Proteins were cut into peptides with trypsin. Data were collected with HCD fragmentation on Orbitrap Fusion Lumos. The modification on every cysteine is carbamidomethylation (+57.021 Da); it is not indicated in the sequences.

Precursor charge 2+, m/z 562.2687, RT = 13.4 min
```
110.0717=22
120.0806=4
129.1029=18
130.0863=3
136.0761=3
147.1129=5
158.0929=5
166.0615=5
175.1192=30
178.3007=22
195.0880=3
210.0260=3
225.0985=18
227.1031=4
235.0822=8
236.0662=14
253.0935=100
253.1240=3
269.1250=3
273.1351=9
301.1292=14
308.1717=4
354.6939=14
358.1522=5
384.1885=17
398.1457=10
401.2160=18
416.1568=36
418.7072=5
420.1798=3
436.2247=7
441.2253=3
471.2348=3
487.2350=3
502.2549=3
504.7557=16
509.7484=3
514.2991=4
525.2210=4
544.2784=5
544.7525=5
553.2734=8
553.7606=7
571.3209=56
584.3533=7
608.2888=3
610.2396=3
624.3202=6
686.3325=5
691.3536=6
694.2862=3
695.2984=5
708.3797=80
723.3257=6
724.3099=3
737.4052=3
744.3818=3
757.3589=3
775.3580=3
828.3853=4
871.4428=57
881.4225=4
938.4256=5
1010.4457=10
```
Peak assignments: {"110.0717": "H immonium", "136.0761": "Y immonium", "158.0929": "y_1-NH3", "175.1192": "y_1", "195.0880": "internal HG", "225.0985": "a_2", "227.1031": "internal PE", "235.0822": "b_2-H2O", "253.0935": "b_2", "273.1351": "internal HY-CO", "301.1292": "internal HY", "308.1717": "internal HGL", "354.6939": "y_6²⁺", "358.1522": "internal YHG", "384.1885": "y_3-NH3", "398.1457": "b_3-H2O", "401.2160": "y_3", "416.1568": "b_3", "436.2247": "y_7²⁺", "471.2348": "internal YHGL", "504.7557": "y_8²⁺", "514.2991": "y_4", "553.7606": "precursor-NH3²⁺", "571.3209": "y_5", "610.2396": "b_5", "691.3536": "y_6-NH3", "708.3797": "y_6", "723.3257": "b_6", "871.4428": "y_7"}
Call: DHYHGLPER, probability 0.99
Elemental formula: C49H70N16O15
Precursor mass error: +1.9 ppm
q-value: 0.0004
Neutral mass: 1122.523 Da